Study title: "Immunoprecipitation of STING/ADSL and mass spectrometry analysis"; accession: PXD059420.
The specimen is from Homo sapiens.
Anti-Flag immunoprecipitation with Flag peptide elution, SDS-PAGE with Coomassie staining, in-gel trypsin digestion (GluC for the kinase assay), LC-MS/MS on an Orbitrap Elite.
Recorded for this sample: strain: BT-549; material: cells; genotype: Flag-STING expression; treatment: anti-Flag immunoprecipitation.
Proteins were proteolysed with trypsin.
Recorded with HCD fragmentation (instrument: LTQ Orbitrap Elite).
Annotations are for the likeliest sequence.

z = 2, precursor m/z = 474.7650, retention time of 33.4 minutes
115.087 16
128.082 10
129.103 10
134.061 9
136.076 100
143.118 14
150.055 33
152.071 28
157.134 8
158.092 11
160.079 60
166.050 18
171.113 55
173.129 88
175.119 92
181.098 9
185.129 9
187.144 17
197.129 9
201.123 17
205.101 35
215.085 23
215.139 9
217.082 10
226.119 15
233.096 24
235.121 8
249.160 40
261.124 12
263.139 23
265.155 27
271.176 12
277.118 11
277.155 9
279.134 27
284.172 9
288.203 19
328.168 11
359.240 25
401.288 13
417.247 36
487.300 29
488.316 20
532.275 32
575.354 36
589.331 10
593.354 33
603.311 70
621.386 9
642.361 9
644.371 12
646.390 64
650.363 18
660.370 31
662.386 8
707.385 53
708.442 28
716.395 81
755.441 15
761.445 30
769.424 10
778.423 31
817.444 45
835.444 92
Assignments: 175.119 -> y1 +R, 288.203 -> y2 +L, 359.240 -> y3 +A, 487.300 -> y4 +Q, 650.363 -> y5 +Y, 707.385 -> y6 +G, 778.423 -> y7 +A, 835.444 -> y8 +G, 171.113 -> b2 +LG, 158.092 -> y1-NH3, 271.176 -> y2-NH3, 143.118 -> a2, 136.076 -> immonium Y
Sequences that fit:
1. LGAGYQALR: very likely
Molecular formula: C42H69N13O12
Calculated mass: 947.5189 Da
Mass error: -3.6 ppm
Explained intensity: 31%
Cleavages seen: 8 of 8
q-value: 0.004
Source protein: Inhibitor of nuclear factor kappa-B kinase subunit epsilon (IKBKE, Q14164)
Location: 419-427
Species: Homo sapiens
Observed mass: 947.515 Da
Specificity: one end was not made by the enzyme
Residues whose order the peaks leave open: none